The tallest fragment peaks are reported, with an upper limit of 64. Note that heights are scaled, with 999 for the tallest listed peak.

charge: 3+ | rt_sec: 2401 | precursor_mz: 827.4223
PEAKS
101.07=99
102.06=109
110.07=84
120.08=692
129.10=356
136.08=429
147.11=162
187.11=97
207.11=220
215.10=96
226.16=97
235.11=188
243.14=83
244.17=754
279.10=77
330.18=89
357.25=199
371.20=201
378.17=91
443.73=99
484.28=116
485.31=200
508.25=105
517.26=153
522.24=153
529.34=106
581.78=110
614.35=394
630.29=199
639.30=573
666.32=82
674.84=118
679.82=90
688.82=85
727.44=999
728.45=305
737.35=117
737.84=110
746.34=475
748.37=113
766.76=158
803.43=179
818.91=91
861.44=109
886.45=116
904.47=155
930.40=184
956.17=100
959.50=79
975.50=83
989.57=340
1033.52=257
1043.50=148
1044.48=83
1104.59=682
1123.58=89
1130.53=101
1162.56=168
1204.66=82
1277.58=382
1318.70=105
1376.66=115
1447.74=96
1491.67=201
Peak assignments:
* 101.07 = Q immonium
* 102.06 = E immonium
* 120.08 = F immonium
* 129.10 = y1-H2O
* 136.08 = Y immonium
* 147.11 = y1
* 187.11 = DV-CO internal
* 207.11 = a2
* 215.10 = DV internal
* 226.16 = y2-H2O
* 235.11 = b2
* 243.14 = LE internal
* 244.17 = y2
* 279.10 = DY internal
* 330.18 = b3-H2O
* 357.25 = y3
* 371.20 = LEQ internal
* 443.73 = b8-H2O++
* 484.28 = LEQL internal
* 485.31 = y4
* 508.25 = b9-H2O++
* 517.26 = b9++
* 581.78 = b10++
* 614.35 = y5
* 630.29 = b11-H2O++
* 639.30 = b11++
* 679.82 = b12-H2O++
* 688.82 = b12++
* 727.44 = y6
* 737.35 = b13-H2O++
* 737.84 = b13-NH3++
* 746.34 = b13++
* 803.43 = b7
* 904.47 = b8
* 989.57 = y8
* 1033.52 = b9
* 1104.59 = y9
* 1123.58 = y19++
* 1162.56 = b10
* 1277.58 = b11
* 1318.70 = y11
* 1376.66 = b12
* 1447.74 = y12
* 1491.67 = b13
Possible identities:
* FSLGRQNTEEDVDYVLEQLPK | confident
Precursor error: +8.9 ppm; Matched intensity: 82%; Bond coverage: 14 of 20; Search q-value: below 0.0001; Stretches of unproven order: F1-S2, L3-N7, Y14-V15

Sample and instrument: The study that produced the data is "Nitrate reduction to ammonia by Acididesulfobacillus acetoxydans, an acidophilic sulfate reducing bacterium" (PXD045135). The sample originates from Acididesulfobacillus acetoxydans. Conditions of this sample: strain: DSM 29876; material: cells; medium: anoxic basal medium with glycerol and yeast extract; time: mid-exponential phase; treatment: sulfate as electron acceptor (20 mM sulfate). Enzymatic digestion was performed using trypsin. The fragmentation method was HCD, and the measurements were made on Orbitrap Exploris 480.